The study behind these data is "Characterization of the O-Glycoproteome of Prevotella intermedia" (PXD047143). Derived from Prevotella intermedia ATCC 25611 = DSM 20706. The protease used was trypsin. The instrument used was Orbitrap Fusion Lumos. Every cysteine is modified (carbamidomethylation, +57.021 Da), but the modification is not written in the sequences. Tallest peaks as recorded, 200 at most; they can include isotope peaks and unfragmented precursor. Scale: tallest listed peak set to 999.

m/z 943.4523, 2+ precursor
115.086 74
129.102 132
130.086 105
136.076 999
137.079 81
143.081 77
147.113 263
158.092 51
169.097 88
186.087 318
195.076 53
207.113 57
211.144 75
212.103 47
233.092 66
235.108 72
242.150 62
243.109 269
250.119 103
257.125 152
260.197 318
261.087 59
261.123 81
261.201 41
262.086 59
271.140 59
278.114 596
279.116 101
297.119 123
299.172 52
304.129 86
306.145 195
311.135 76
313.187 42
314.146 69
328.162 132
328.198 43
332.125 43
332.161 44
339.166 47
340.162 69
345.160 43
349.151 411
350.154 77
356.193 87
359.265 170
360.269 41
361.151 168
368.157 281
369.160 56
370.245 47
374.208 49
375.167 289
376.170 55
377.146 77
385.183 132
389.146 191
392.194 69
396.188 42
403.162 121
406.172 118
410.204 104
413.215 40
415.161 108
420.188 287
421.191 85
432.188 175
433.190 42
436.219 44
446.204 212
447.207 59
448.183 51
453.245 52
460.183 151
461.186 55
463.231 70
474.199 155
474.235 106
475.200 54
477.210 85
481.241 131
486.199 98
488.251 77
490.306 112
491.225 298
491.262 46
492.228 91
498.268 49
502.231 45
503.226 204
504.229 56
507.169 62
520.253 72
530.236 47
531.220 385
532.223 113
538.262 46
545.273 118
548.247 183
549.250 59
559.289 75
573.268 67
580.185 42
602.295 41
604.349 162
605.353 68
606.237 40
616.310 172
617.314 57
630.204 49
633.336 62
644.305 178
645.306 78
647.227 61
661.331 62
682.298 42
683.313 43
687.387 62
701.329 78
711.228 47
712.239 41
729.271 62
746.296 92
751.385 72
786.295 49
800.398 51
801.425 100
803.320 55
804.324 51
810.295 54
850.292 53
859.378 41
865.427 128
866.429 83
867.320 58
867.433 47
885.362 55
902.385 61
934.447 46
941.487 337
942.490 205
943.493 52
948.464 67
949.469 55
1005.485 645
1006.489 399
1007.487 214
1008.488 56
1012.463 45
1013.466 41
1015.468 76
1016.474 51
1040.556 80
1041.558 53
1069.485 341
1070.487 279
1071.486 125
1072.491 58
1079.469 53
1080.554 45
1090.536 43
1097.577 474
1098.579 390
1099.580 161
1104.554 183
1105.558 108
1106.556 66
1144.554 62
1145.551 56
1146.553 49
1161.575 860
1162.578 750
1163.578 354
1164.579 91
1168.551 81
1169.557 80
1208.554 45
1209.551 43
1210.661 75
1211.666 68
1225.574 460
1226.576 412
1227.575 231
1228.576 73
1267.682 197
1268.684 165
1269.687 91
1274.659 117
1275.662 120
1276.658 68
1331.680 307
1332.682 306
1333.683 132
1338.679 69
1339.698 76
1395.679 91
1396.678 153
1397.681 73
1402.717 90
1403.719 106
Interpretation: AAYNAGIGVGM[+15.9949]NM[+15.9949]NMVIK (prob. 99%)
Molecular formula: C79H132N22O25S3; Theoretical neutral mass: 1884.8896 Da; Mass error: +0.2 ppm; Bonds covered: 16 of 17; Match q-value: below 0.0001; Observed mass: 1884.890 Da
Explained peaks:
147.113 → y1
260.197 → y2
359.265 → y3
490.306 → y4
604.349 → y5
751.385 → y6
865.427 → y7
1012.463 → y8
1069.485 → y9
1168.551 → y10
1225.574 → y11
1395.679 → y13
143.081 → b2
306.145 → b3
420.188 → b4
491.225 → b5
548.247 → b6
661.331 → b7
129.102 → y1-18
130.086 → y1-17
687.387 → y6-64
801.425 → y7-64
948.464 → y8-64
1005.485 → y9-64
1104.554 → y10-64
1161.575 → y11-64
1208.554 → y11-17
1274.659 → y12-64
1331.680 → y13-64
1402.717 → y14-64
403.162 → b4-17
474.199 → b5-17
530.236 → b6-18
531.220 → b6-17
644.305 → b7-17
701.329 → b8-17
800.398 → b9-17
115.086 → a2
392.194 → a4
463.231 → a5
520.253 → a6
633.336 → a7
934.447 → p-18(2+)
242.150 → internal AGI
243.109 → internal NAG
299.172 → internal AGIG
345.160 → internal NMV
349.151 → internal AYN
356.193 → internal NAGI
361.151 → internal GVGM[+15.9949]
406.172 → internal YNAG
507.169 → internal NM[+15.9949]NM
136.076 → Imm-Y
137.079 → Imm-Y+i
261.201 → y2+i
350.154 → internal AYN+i
360.269 → y3+i
421.191 → b4+i
475.200 → b5-17+i
492.228 → b5+i
532.223 → b6-17+i
549.250 → b6+i
605.353 → y5+i
645.306 → b7-17+i
866.429 → y7+i
867.433 → y7+2i
949.469 → y8-64+i
1006.489 → y9-64+i
1007.487 → y9-64+2i
1008.488 → y9-64+3i
1013.466 → y8+i
1070.487 → y9+i
1071.486 → y9+2i
1072.491 → y9+3i
1105.558 → y10-64+i
1106.556 → y10-64+2i
1162.578 → y11-64+i
1163.578 → y11-64+2i
1164.579 → y11-64+3i
1169.557 → y10+i
1209.551 → y11-17+i
1226.576 → y11+i
1227.575 → y11+2i
1228.576 → y11+3i
1275.662 → y12-64+i
1276.658 → y12-64+2i
1332.682 → y13-64+i
1333.683 → y13-64+2i
1396.678 → y13+i
1397.681 → y13+2i
1403.719 → y14-64+i